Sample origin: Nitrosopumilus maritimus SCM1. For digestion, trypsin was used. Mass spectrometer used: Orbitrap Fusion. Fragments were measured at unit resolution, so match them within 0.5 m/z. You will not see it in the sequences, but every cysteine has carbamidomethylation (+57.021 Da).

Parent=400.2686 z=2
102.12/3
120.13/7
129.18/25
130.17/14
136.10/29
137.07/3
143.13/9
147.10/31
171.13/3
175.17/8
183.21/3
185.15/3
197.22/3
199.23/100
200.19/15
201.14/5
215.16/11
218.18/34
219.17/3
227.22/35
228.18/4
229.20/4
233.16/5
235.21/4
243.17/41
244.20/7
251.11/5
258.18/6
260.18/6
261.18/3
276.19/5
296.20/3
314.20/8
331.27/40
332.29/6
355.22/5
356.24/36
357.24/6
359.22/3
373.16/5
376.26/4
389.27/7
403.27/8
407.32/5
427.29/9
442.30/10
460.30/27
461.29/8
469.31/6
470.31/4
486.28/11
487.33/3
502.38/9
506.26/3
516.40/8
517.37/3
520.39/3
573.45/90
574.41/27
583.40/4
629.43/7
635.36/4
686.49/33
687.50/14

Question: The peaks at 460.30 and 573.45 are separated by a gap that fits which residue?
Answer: The spacing of 113.15 matches leucine or isoleucine (L/I), whose residue mass is 113.08.

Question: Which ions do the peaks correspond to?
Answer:
  147.10 y1
  218.18 y2
  331.27 y3
  460.30 y4
  573.45 y5
  686.49 y6
  227.22 b2
  469.31 b4
  129.18 y1-H2O
  314.20 y3-NH3
  442.30 y4-H2O
  635.36 b6-H2O
  199.23 a2
  461.29 y4 M+1
  574.41 y5 M+1
  687.50 y6 M+1

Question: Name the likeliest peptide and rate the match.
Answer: LLIELAK (99%)

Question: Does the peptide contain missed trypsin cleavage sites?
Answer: No missed cleavages.

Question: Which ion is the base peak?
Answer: The ion observed at m/z 199.23 is a2. It represents the first 2 residues (LL), charge 1+, minus CO.

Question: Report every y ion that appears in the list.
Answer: y1, y2, y3, y4, y5 and y6.

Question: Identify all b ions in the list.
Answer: b2 and b4.